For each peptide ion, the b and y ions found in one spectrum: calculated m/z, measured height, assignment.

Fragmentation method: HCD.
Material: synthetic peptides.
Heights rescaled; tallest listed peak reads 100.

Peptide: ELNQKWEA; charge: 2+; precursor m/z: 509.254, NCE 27
775.373;100 = y6 / 533.272;61 = y4 / 799.410;37 = b6 / 243.134;32 = b2 / 661.330;31 = y5
219.098;16 = y2 / 928.452;15 = b7 / 464.730;13 = b7++ / 388.190;12 = y6++ / 405.177;12 = y3
485.235;7 = b4 / 357.177;6 = b3 / 444.732;6 = y7++ / 613.330;6 = b5 / 400.208;5 = b6++
888.457;4 = y7 / 331.169;2 = y5++

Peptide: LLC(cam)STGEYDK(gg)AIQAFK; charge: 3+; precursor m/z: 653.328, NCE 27
866.404;100 = y14++ / 786.389;31 = y13++ / 922.946;24 = y15++ / 227.175;18 = b2 / 677.398;16 = y6
742.873;15 = y12++ / 493.277;14 = y4 / 606.361;11 = y5 / 1197.626;11 = y9 / 365.218;10 = y3
1034.563;10 = y8 / 692.349;9 = y11++ / 599.317;8 = y9++ / 294.181;7 = y2 / 919.536;7 = y7
387.206;6 = b3 / 1383.690;6 = y11 / 147.113;5 = y1 / 460.272;4 = y7++ / 1484.738;3 = y12
517.785;2 = y8++ / 761.350;2 = b7 / 1326.669;2 = y10 / 663.838;1 = y10++ / 1571.770;1 = y13

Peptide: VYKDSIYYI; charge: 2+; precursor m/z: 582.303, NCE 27
869.440;100 = b7 / 295.165;94 = y2 / 132.102;41 = y1 / 901.467;35 = y7 / 706.377;31 = b6
1032.504;31 = b8 / 1064.530;17 = y8 / 506.261;10 = b4 / 263.139;7 = b2 / 593.293;5 = b5
458.229;4 = y3 / 391.234;3 = b3 / 435.224;3 = b7++ / 516.755;2 = b8++

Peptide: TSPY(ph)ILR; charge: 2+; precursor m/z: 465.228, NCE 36
371.188;100 = y5++ / 741.370;52 = y5 / 644.317;34 = y4 / 175.119;16 = y1 / 401.287;13 = y3
189.087;8 = b2 / 288.203;7 = y2 / 414.704;3 = y6++ / 828.402;3 = y6

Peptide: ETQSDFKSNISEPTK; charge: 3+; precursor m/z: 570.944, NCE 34
345.213;100 = y3 / 875.447;65 = y8 / 561.288;57 = y5 / 676.838;38 = y12++ / 147.113;29 = y1
575.809;23 = y10++ / 674.372;16 = y6 / 502.275;15 = y9++ / 788.415;15 = y7 / 1003.542;14 = y9
248.160;13 = y2 / 633.322;11 = y11++ / 474.256;7 = y4 / 740.868;7 = y13++ / 231.098;5 = b2
1150.610;2 = y10 / 438.227;1 = y8++

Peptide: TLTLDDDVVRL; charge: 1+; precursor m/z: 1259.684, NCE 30
716.394;100 = y6 / 601.367;88 = y5 / 486.340;72 = y4 / 1128.589;21 = b10 / 774.352;16 = b7
387.271;12 = y3 / 873.420;10 = b8 / 215.139;8 = b2 / 288.203;7 = y2 / 316.187;6 = b3
831.421;6 = y7 / 544.298;5 = b5 / 944.505;5 = y8 / 1045.552;5 = y9

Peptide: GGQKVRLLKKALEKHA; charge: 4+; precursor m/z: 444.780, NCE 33
512.003;100 = y13+++ / 370.249;53 = b10+++ / 115.050;46 = b2 / 490.822;38 = b9++ / 554.869;36 = b10++
469.305;34 = y12+++ / 554.689;31 = y14+++ / 668.373;31 = y6 / 398.737;28 = y7++ / 426.774;28 = b8++
334.690;27 = y6++ / 313.690;23 = b6++ / 227.114;20 = y2 / 436.282;19 = y11+++ / 852.541;16 = b8
980.636;15 = b9

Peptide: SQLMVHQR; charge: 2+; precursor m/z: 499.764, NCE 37
216.098;100 = b2 / 670.345;90 = y5 / 175.119;74 = y1 / 783.429;70 = y6 / 539.305;59 = y4
440.236;42 = y3 / 329.182;25 = b3 / 303.178;24 = y2

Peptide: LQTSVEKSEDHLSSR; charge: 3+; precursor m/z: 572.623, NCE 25
737.860;100 = y13++ / 242.150;25 = b2 / 687.336;19 = y12++ / 594.286;6 = y10++ / 643.820;6 = y11++
801.890;5 = y14++ / 343.198;4 = b3 / 599.326;4 = y5 / 300.167;3 = y5++ / 349.183;3 = y3
462.267;3 = y4 / 529.765;3 = y9++ / 930.428;3 = y8 / 357.680;2 = y6++ / 465.717;2 = y8++
627.802;2 = b11++ / 727.860;2 = b13++ / 714.353;1 = y6

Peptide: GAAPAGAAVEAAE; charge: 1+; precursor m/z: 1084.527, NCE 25
666.357;100 = b9 / 567.289;78 = b8 / 866.437;77 = b11 / 885.431;75 = y10 / 795.400;70 = b10
937.474;52 = b12 / 368.193;45 = b5 / 496.251;43 = b7 / 297.156;21 = b4 / 956.468;19 = y11
425.214;12 = b6 / 589.283;9 = y6 / 717.341;9 = y8 / 419.177;4 = y4 / 518.246;4 = y5
660.320;3 = y7 / 200.103;2 = b3 / 290.135;2 = y3 / 788.378;1 = y9